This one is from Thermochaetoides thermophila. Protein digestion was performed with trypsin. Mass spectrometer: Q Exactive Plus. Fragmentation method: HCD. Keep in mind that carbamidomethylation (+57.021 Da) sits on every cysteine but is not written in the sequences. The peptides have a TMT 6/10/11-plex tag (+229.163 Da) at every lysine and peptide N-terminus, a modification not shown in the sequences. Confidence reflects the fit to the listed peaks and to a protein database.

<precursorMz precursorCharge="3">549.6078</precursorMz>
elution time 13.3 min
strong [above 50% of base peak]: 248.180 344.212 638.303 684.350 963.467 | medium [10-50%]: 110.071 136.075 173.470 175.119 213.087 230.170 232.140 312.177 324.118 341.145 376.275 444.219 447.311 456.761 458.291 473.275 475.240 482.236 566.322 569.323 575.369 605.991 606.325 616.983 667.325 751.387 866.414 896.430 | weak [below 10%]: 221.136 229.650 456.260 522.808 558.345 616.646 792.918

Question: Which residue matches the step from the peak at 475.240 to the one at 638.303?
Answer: The separation is 163.063, consistent with tyrosine (Y) at residue mass 163.063.

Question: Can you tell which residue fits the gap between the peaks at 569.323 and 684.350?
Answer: The match is aspartate (D): gap 115.027, residue mass 115.027.

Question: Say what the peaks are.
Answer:
y1 +R 175.119
y2 +H 312.177
y3 +Y 475.240
y4 +Y 638.303
y5 +I 751.387
y6 +D 866.414
y7 +P 963.467
y7++ 482.236
b1 +N 344.212
b3 +PQ 569.323
b4 +D 684.350
b6 +PD 896.430
b4-NH3 667.325
internal-DP 213.087
internal-PQD 341.145
imm H 110.071
imm Y 136.075
whole tag 230.170

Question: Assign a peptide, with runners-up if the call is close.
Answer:
* NPQDPDIYYHR | 99%

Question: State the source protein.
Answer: Mitochondrial import receptor subunit-like protein (CTHT_0062880, G0SE88, Chaetomium thermophilum), residues 399 to 409.

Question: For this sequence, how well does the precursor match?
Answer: The m/z calculates to 549.6090, so the error is -2.2 ppm.

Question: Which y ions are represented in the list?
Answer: y1, y2, y3, y4, y5, y6 and y7.

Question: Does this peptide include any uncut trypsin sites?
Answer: None.